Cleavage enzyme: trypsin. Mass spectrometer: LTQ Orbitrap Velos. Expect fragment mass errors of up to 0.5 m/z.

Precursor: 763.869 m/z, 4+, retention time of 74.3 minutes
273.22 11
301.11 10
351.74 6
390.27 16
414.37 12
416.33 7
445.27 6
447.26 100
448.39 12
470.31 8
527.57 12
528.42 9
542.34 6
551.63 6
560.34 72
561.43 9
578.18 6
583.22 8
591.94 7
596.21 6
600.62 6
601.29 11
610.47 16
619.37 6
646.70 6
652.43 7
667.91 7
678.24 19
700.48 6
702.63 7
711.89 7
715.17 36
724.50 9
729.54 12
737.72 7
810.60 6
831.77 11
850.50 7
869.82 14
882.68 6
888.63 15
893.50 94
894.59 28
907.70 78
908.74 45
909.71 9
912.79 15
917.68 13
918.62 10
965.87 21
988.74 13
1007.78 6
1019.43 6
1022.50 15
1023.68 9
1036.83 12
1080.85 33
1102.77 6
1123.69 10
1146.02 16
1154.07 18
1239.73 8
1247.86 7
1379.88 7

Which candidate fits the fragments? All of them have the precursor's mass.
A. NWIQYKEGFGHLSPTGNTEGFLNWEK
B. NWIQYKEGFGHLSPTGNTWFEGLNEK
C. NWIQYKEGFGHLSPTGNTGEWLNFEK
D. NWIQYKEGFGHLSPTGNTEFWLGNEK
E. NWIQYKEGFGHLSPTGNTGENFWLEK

D, sequence NWIQYKEGFGHLSPTGNTEFWLGNEK. Matched fragment ions of the b and y series: 16 for A, 18 for B, 13 for C, 22 for D and 15 for E.

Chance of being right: 99%
Marked peaks: 447.26: y4 | 893.50: y7 | 560.34: y5 | 1080.85: b19++ | 894.59: y7 iso1 | 965.87: b17++ | 1154.07: b20++ | 390.27: y3 | 1022.50: y8 | 888.63: b23+++ | 869.82: b22+++ | 448.39: y4 iso1 | 414.37: b3 | 831.77: b21+++ or y22-H2O+++ | 273.22: a2 | 301.11: b2 | 1123.69: y9 | 561.43: y5 iso1 | 1023.68: y8 iso1 | 619.37: y10++ | 1019.43: b8